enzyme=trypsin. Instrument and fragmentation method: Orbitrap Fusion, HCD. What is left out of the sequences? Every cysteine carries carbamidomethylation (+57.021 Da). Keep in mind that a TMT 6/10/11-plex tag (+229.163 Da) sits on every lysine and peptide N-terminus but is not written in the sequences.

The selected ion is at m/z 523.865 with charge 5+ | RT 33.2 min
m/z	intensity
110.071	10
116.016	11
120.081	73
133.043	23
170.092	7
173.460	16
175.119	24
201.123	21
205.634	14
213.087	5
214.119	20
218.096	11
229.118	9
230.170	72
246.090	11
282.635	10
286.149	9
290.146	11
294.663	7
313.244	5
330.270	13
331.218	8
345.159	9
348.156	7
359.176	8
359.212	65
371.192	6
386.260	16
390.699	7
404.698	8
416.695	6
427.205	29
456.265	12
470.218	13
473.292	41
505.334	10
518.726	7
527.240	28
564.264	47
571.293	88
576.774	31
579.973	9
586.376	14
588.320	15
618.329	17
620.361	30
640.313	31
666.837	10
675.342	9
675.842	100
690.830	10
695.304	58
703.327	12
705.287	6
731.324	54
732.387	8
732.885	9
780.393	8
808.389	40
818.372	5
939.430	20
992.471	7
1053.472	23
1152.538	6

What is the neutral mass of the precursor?
2614.289 Da [(m/z − 1.00728) × 5].

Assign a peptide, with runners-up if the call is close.
  EPDCFKDIVNMLMHHDR | 0.99

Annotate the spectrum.
Imm-H 110.07
Imm-F 120.08
Imm-C(cam) 133.04
y1 175.12
int(DI-28) 201.12
int(PD) 213.09
int(VN) 214.12
int(NM-28) 218.10
int(DI) 229.12
intact tag 230.17
int(NM) 246.09
y4^2 282.64
y2 290.15
a1 331.22
int(VNM) 345.16
y5^2 348.16
int(NML) 359.18
b1 359.21
y6^2 404.70
y3 427.21
b2 456.27
y7^2 470.22
int(KD) 473.29
int(FK) 505.33
y8-17^2 518.73
y8^2 527.24
y4 564.26
b3 571.29
y9^2 576.77
y12^3 579.97
int(KDI) 586.38
b6^2 618.33
int(FKD) 620.36
b7-18^2 666.84
b7^2 675.84
y11^2 690.83
y5 695.30
a4 703.33
b4 731.32
b8^2 732.39
b8^2 M+1 732.89
int(DCFK) 780.39
y6 808.39
y7 939.43
int(PDCFKD) 992.47
y8 1053.47
y9 1152.54

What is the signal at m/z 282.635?
You are looking at y4^2 at m/z 282.635, which corresponds to the last 4 residues (HHDR), charge 2+.

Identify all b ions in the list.
b1, b2, b3, b4, b6, b7 and b8.

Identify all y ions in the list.
y1, y2, y3, y4, y5, y6, y7, y8, y9, y11 and y12.

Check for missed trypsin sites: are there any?
The chain stayed uncut after K6, which makes 1.